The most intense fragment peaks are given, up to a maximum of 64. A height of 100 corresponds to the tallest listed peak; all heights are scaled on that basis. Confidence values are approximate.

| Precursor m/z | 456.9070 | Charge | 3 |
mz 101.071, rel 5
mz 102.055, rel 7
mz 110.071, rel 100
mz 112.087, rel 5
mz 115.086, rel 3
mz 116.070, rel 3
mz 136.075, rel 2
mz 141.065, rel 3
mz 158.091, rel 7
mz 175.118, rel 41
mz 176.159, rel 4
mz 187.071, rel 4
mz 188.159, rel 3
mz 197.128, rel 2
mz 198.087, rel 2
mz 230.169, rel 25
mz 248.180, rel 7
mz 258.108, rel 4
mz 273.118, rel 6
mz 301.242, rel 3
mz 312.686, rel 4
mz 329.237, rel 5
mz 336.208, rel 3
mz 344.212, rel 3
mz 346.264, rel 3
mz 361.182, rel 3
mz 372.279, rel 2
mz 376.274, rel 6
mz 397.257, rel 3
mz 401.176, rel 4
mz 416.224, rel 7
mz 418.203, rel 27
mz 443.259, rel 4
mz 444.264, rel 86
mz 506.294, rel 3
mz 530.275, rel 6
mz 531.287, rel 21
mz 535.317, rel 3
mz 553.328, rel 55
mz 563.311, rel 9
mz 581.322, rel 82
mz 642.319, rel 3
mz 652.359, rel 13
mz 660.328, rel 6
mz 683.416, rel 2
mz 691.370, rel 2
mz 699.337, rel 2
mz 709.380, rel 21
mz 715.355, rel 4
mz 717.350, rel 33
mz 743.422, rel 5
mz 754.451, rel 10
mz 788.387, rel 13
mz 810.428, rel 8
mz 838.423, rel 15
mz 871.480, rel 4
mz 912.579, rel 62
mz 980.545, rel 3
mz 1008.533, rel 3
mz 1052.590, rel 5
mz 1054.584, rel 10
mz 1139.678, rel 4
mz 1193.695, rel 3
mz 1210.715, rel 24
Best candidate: [TMT6plex]-VDHAGELGADR (almost certain, 99%)
Modifications: a TMT 6/10/11-plex tag on the N-terminus | Molecular formula: C54[13C]4H94N17[15N]O20 | Monoisotopic mass: 1367.6996 Da | Mass error: -0.3 ppm | Share of listed intensity explained: 74% | Cleavages seen: 9 of 10 | Species: Nematostella vectensis | Observed mass: 1367.699 Da
What each peak is: y1 175.118, y3 361.182, y4 418.203, y5 531.287, y6 660.328, y7 717.350, y8 788.387, b1 329.237, b2 444.264, b3 581.322, b4 652.359, b5 709.380, b6 838.423, b8 1008.533, y1-NH3 158.091, y2-NH3 273.118, y4-NH3 401.176, y6-H2O 642.319, y7-H2O 699.337, b3-H2O 563.311, b5-H2O 691.370, a1 301.242, a3 553.328, a6 810.428, internal GE 187.071, internal AGE 258.108, immonium E 102.055, immonium H 110.071, immonium R-NH3 112.087, cleaved tag 230.169

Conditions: Species of origin: Nematostella vectensis. Mesoglea decellularized with N-lauryl-sarcosinate and water washes; proteins solubilized in 1 M DTT at 90 °C, TCA precipitated, SP3 trypsin digestion, TMT10plex labelling pooled as TMT9plex, offline high pH RP fractionation, LC-MS/MS on Q Exactive. Sample conditions: material: decellularized mesoglea (extracellular matrix). Enzymatic digestion was performed using trypsin. Instrument of acquisition: Q Exactive.